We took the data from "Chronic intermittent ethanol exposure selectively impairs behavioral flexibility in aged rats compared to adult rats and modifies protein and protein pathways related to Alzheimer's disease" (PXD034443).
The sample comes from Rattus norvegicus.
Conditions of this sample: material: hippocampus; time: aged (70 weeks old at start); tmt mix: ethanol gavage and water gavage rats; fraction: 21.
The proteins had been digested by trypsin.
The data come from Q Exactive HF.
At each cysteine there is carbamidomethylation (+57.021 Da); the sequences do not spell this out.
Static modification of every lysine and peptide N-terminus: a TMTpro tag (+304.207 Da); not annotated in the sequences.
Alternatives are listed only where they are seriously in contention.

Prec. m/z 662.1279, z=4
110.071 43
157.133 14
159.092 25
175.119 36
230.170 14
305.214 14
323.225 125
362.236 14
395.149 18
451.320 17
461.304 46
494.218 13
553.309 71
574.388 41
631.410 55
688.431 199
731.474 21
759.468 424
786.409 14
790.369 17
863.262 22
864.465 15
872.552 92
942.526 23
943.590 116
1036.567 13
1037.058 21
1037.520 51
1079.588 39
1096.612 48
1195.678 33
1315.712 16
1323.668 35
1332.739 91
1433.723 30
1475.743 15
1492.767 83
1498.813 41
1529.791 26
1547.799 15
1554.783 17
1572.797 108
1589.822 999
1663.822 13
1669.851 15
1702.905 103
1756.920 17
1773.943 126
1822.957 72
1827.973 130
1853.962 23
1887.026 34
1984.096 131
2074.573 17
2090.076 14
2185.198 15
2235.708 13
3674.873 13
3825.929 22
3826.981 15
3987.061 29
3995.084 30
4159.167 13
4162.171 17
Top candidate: GVLGGALAIPCHVHHLRPPPSR
Chance of being right: 99%
Alternatives: n/a
Modifications: only the fixed ones | Elemental formula: C112[13C]7H194N36[15N]2O28S | Calculated monoisotopic mass: 2644.4821 Da | Bonds covered: 15 of 21 | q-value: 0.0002 | Source protein: Brevican core protein (Bcan, P55068) | Observed mass: 2644.482 Da | Residues the ladder does not order: H14-R17, P18-S21
Matched peaks:
1589.82: y_13
759.47: b_6
688.43: b_5
1773.94: y_15
943.59: b_8
1572.80: y_13-NH3
1702.91: y_14
872.55: b_7
1332.74: y_11
1492.77: y_12
553.31: y_5
631.41: b_4
1096.61: y_9
461.30: b_2
110.07: Imm-H
574.39: b_3
1079.59: y_9-NH3
175.12: y_1
1887.03: y_16
1195.68: y_10
942.53: y_8-NH3
731.47: a_6
395.15: PCH internal
1756.92: y_15-NH3
1315.71: y_11-NH3
2185.20: y_20
1475.74: y_12-NH3
362.24: b_1
305.21: whole tag
786.41: y_13-H2O++
1036.57: y_19++
494.22: PCHV internal